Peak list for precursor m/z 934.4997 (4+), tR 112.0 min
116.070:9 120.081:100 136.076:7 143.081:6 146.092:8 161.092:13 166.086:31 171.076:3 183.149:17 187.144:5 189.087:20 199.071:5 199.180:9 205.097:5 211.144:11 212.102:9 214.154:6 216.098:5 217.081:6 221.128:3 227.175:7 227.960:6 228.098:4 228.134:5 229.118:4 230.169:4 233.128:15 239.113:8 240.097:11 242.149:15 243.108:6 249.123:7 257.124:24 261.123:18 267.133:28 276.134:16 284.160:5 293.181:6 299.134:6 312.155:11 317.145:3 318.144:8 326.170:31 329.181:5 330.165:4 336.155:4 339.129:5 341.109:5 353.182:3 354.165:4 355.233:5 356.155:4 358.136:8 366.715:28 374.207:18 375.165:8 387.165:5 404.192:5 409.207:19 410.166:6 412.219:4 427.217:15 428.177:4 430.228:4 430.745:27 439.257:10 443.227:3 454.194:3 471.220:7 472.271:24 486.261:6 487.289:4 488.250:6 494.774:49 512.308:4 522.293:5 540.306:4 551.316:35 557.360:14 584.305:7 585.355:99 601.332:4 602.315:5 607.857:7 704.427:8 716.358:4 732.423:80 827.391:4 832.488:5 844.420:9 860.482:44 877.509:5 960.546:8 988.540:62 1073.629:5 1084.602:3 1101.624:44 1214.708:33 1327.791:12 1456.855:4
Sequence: [+229.1629]-AGNLFQQLILQSGTALNPYLIDNQPLDTLSTF, probability 0.90
Modifications: a TMT 6/10/11-plex tag on the N-terminus
Calculated monoisotopic mass: 3733.9770 Da
Mass error: -1.9 ppm
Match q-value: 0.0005
Taxon: Drosophila melanogaster
Measured neutral mass: 3733.970 Da
Order not shown by the fragments: A1-N3, Q11-L29
Fragment matches: 166.086 -> y1, 267.133 -> y2, 354.165 -> y3, 472.271 -> b3, 585.355 -> b4, 732.423 -> b5, 860.482 -> b6, 988.540 -> b7, 1101.624 -> b8, 1214.708 -> b9, 1327.791 -> b10, 249.123 -> y2-H2O, 336.155 -> y3-H2O, 1084.602 -> b8-NH3, 557.360 -> a4, 704.427 -> a5, 832.488 -> a6, 960.546 -> a7, 1073.629 -> a8, 161.092 -> int ST-CO, 171.076 -> int ST-H2O, 183.149 -> int PL-CO, 189.087 -> int ST, 199.071 -> int DT-H2O, 199.180 -> int LI-CO, 211.144 -> int PL, 212.102 -> int NP, 214.154 -> int QL-CO, 216.098 -> int QS, 217.081 -> int DT, 227.175 -> int LI, 228.134 -> int NL, 229.118 -> int ID, 233.128 -> int PY-CO, 242.149 -> int QL, 243.108 -> int NQ, 257.124 -> int QQ, 261.123 -> int PY, 276.134 -> int FQ, 312.155 -> int LDT-H2O, 317.145 -> int SGTA, 326.170 -> int PLD, 329.181 -> int LQS, 330.165 -> int LDT, 355.233 -> int QLI, 358.136 -> int DNQ, 374.207 -> int PYL, 375.165 -> int NPY, 404.192 -> int FQQ, 427.217 -> int PLDT, 471.220 -> int IDNQ, 487.289 -> int PYLI, 488.250 -> int LNPY, 602.315 -> int PYLID, 716.358 -> int PYLIDN, 120.081 -> F immonium, 136.076 -> Y immonium, 230.169 -> tag ion

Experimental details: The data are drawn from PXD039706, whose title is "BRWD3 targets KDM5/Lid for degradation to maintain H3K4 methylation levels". The sample was sourced from Drosophila melanogaster. Sample details: material: embryos; time: 18-24 h after egg laying; extract: anti-HA immunoprecipitation; mixed conditions: BRWD3-HA IP and Oregon-R control IP, 3 replicates each. Protease: trypsin. Spectra from Orbitrap Fusion, fragmentation method HCD.